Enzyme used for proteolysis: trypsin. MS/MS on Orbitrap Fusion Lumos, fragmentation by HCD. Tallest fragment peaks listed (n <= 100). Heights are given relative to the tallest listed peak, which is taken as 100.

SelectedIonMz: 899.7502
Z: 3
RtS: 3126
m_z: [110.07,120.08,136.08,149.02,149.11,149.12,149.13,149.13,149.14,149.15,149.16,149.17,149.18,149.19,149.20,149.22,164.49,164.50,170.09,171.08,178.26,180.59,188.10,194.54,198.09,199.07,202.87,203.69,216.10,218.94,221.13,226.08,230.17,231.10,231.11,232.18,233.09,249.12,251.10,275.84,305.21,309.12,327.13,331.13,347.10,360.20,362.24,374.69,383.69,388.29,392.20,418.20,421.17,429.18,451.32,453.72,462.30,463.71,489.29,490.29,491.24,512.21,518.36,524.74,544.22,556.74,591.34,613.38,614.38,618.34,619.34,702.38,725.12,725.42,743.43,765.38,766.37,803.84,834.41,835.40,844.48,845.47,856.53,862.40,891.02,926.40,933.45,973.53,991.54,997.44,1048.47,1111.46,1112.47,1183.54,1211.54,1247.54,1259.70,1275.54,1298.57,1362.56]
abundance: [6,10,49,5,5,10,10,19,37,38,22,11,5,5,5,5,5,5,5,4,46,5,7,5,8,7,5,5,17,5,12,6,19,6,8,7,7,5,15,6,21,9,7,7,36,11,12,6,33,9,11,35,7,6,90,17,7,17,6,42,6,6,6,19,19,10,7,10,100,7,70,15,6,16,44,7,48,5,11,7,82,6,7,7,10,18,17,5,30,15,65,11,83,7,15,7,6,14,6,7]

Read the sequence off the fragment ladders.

With a charge of 3+, the precursor at m/z 899.7502 amounts to 2696.229 Da as a neutral molecule.

From a start of water plus a proton (19.018), the y ions read from the C-terminal end:
y1 451.32: +432.30 = K(+304.21)
y2 614.38: +163.06 = Y
y3 743.43: +129.05 = E
y4 844.48: +101.05 = T
y5 991.54: +147.06 = F
From the end of the y ladder to the whole peptide (MH+): 1705.70 = a gap (residues unknown)

b series | from N-terminus | start H+ (1.007):
b1 362.24: +361.23 = G with the terminal +304.21
b2 490.29: +128.05 = Q
b3 619.34: +129.05 = E
b4 766.37: +147.03 = M(+15.99)
b5 926.40: +160.03 = C(+57.02)
b6 997.44: +71.04 = A
b7 1112.47: +115.03 = D
b8 1275.54: +163.07 = Y
b9 1362.56: +87.02 = S

Between the cleavages of b 1362.56 and y 991.54, by the precursor mass: 344.14 = a gap (residues unknown)

These singly charged ions give only part of the sequence: (+304.21)-GQEM(+15.99)C(+57.02)ADYS[344.14]FTEYK(+304.21).

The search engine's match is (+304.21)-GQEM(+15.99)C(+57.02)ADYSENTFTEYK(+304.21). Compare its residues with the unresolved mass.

344.14 = ENT (calculated 344.133)
The whole peptide comes to 2696.223 Da, against 2696.229 measured.

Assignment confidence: 99%
Peak identities:
y1	451.32
y2	614.38
y3	743.43
y4	844.48
y5	991.54
b1	362.24
b2	490.29
b3	619.34
b4	766.37
b5	926.40
b6	997.44
b7	1112.47
b8	1275.54
b9	1362.56
y3-H2O	725.42
y5-H2O	973.53
b4-CH4SO	702.38
b6-CH4SO	933.45
b7-CH4SO	1048.47
b8-CH4SO	1211.54
b9-CH4SO	1298.57
a2	462.30
a3	591.34
a8	1247.54
NT-CO internal	188.10
NT-H2O internal	198.09
NT internal	216.10
TF-CO internal	221.13
TE internal	231.10
TF-H2O internal	231.11
YS-H2O internal	233.09
TF internal	249.12
YS internal	251.10
SEN internal	331.13
C(+57.02)AD internal	347.10
Imm-F	120.08
Imm-Y	136.08
tag ion	305.21